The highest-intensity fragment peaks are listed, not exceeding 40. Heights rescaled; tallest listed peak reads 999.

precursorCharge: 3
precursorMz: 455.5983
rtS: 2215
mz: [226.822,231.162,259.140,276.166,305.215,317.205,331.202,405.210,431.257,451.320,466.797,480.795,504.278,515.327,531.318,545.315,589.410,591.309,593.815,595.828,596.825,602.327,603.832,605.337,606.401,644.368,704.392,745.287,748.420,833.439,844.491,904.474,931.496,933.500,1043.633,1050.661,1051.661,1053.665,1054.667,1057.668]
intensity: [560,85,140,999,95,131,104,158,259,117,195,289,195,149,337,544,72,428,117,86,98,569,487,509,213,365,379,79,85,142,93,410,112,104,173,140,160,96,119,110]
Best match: [TMTpro]-RAELSVETR
Est. probability: 99%
Calculated monoisotopic mass: 1363.7744 Da | Precursor error: -1.0 ppm | Source protein: ABC-type transport system, permease component (Bd0342, Q6MQW1) | Protein positions: 611-619 | Organism: Bdellovibrio bacteriovorus | Observed mass: 1363.773 Da
Fragment annotation:
b1^2+ 231.162
y2-NH3 259.140
y2 276.166
tag ion 305.215
b3^2+ 331.202
y3 405.210
b5^2+ 431.257
b6^2+ 480.795
y4 504.278
b2-NH3 515.327
b7^2+ 545.315
y5 591.309
b3-NH3 644.368
y6 704.392
y7 833.439
b5-NH3 844.491
y8 904.474

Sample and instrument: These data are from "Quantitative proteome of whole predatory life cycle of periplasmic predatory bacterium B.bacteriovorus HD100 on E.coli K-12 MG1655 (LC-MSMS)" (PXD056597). The biological source of the sample is Bdellovibrio bacteriovorus HD100. Sample conditions: strain: HD100 and K-12 MG1655; material: cell pellet; genotype: wild type; medium: Ca/HEPES buffer. The peptides come from proteins digested with trypsin. The data come from Orbitrap Fusion Lumos.